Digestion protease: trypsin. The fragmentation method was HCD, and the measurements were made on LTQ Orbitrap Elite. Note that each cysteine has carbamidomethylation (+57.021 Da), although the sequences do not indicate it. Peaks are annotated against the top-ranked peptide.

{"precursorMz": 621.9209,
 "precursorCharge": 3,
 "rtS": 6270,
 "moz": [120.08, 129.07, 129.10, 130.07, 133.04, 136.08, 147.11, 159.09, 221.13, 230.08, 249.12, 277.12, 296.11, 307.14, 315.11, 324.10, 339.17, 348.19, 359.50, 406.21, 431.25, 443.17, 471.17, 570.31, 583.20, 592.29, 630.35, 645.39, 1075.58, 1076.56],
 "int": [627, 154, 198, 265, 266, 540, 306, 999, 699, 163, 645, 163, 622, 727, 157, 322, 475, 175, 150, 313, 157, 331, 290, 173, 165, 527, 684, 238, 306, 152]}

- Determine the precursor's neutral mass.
  In daltons, 1862.741, from (m/z − 1.00728) × 3.

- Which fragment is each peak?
  120.08 -> imm F; 129.10 -> y1-18; 133.04 -> a1; 136.08 -> imm Y; 147.11 -> y1; 159.09 -> imm W; 230.08 -> int. ND; 249.12 -> int. FE-28; 277.12 -> int. FE; 296.11 -> a2; 307.14 -> y2; 324.10 -> b2; 406.21 -> y3; 443.17 -> a3; 471.17 -> b3; 592.29 -> y4

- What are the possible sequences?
  CYFEQENDWWVCK 99%

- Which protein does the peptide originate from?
  Actin-related protein 2/3 complex subunit 1B (ARPC1B, O15143), residues 123 to 135.

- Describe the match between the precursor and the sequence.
  Expected m/z 621.9204; deviation +0.9 ppm.